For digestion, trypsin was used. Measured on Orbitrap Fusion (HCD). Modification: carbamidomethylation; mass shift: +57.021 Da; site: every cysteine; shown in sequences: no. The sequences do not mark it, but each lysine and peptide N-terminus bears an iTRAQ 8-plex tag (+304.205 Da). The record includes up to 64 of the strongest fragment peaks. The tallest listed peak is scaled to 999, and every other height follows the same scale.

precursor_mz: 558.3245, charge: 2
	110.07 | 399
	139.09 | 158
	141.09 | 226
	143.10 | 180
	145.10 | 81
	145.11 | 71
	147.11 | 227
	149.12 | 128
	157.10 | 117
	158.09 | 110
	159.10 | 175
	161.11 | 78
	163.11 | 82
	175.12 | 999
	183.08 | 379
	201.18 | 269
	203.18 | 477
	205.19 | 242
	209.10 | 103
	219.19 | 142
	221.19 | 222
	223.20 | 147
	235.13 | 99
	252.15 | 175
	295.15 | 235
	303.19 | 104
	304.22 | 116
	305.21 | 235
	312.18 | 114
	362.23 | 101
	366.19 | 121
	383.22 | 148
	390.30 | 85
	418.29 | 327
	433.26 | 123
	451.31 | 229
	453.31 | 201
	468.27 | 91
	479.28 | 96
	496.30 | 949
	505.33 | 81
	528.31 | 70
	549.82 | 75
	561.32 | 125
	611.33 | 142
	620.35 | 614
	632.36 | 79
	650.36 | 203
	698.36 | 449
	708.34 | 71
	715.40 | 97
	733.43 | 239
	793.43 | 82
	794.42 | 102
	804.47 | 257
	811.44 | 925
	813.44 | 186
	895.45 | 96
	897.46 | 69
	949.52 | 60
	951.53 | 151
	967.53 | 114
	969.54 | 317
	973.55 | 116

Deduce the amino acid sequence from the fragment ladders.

Precursor record: m/z 558.3245 | charge 2+ | neutral mass 1114.634 Da.

y ions in order from the C-terminus, measured from water plus a proton (19.018):
y1 175.12: +156.10 = R
y2 312.18: +137.06 = H
y3 383.22: +71.04 = A
y4 496.30: +113.08 = L/I
y5 611.33: +115.03 = D
y6 698.36: +87.03 = S
The gap from the last y ion to the whole peptide (MH+) is 417.28, which corresponds to L/I with the terminal +304.21

b ions, from the N-terminus, starting at a proton (1.007):
b1 418.29: +417.28 = L/I with the terminal +304.21
b2 505.33: +87.04 = S
b3 620.35: +115.02 = D
b4 733.43: +113.08 = L/I
b5 804.47: +71.04 = A
Between the last b ion and the whole peptide (MH+ - H2O): 293.16 = perhaps H + R (order unknown)

Calculated mass 1114.640 Da; matched peptide LSDIAHR. The ladders do not distinguish L from I.

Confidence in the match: almost certain, 99%
Peak identities: imm H 110.07, y1-NH3 158.09, y1 175.12, internal AH 209.10, y2-NH3 295.15, y2 312.18, y3-NH3 366.19, y3 383.22, a1 390.30, b1 418.29, y4-NH3 479.28, y4 496.30, b2 505.33, p-NH3²⁺ 549.82, y5 611.33, b3 620.35, y6 698.36, b4 733.43, b5 804.47